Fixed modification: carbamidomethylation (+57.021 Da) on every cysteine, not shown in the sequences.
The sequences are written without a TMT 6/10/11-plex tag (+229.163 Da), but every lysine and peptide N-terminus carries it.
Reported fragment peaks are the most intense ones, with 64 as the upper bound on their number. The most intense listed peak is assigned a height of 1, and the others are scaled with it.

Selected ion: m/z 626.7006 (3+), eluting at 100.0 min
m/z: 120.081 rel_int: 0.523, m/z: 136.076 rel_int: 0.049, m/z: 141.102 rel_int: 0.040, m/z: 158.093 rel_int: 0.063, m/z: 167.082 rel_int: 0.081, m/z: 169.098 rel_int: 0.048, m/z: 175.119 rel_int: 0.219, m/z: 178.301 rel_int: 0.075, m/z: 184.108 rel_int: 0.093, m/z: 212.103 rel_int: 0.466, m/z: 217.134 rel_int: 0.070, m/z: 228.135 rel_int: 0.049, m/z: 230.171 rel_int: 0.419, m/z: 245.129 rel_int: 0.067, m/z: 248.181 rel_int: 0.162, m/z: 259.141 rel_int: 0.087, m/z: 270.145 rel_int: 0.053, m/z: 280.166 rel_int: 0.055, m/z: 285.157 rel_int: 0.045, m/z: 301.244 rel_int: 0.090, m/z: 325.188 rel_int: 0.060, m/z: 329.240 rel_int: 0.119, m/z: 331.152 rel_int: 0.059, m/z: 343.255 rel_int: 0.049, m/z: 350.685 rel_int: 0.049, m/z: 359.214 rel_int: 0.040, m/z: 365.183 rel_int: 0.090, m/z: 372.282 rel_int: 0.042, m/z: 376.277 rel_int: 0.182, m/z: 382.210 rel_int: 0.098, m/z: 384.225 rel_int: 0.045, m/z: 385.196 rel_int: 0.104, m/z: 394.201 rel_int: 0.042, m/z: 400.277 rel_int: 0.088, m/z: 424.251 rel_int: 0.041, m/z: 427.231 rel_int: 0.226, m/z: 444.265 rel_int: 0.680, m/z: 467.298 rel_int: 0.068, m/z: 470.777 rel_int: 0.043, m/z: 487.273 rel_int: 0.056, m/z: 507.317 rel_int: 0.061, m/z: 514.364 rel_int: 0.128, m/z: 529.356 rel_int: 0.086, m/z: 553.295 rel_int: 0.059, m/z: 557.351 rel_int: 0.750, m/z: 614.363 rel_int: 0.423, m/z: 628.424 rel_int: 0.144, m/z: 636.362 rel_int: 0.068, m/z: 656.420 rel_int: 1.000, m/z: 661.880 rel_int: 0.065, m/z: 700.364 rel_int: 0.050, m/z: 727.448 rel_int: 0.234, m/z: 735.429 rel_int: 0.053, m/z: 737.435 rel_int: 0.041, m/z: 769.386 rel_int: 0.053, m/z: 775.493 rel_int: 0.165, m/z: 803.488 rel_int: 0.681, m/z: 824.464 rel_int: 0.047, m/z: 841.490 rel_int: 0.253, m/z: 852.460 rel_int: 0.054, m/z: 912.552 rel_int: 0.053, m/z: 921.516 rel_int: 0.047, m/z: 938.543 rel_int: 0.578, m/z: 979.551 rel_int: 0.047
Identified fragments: y1 at 175.119 | y6 at 614.363 | y7 at 727.448 | y8 at 841.490 | y9 at 938.543 | b1 at 329.240 | b2 at 444.265 | b3 at 557.351 | b4 at 656.420 | b5 at 803.488 | b6^2 at 470.777 | y1-17 at 158.093 | y2-17 at 259.141 | y4-17 at 427.231 | y8-17 at 824.464 | y9-17 at 921.516 | a1 at 301.244 | a3 at 529.356 | a4 at 628.424 | a5 at 775.493 | internal PA-28 at 141.102 | internal PA at 169.098 | internal PN-28 at 184.108 | internal PN at 212.103 | internal NI at 228.135 | internal PAT at 270.145 | internal NIG at 285.157 | internal PNI at 325.188 | internal PNIG at 382.210 | immonium F at 120.081 | intact tag at 230.171
Proposed sequence: VDLVFHPNIGLPATR (secure, 98%)
Modifications: only the fixed ones; Theoretical neutral mass: 1877.0726 Da; Bond coverage: 10 of 14; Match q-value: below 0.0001; Stretches of unproven order: G10-T14

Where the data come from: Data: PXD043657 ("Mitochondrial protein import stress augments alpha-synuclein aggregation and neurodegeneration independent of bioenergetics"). The sample derives from Mus musculus. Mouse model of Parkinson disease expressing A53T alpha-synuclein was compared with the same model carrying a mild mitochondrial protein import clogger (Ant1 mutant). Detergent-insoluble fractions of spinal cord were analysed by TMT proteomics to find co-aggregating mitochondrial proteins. Conditions of this sample: material: spinal cord, Triton X-100 insoluble fraction; extract: 0.5% Triton X-100 insoluble fraction. Proteolysis was carried out with trypsin. The mass spectrometer was Orbitrap Fusion Lumos.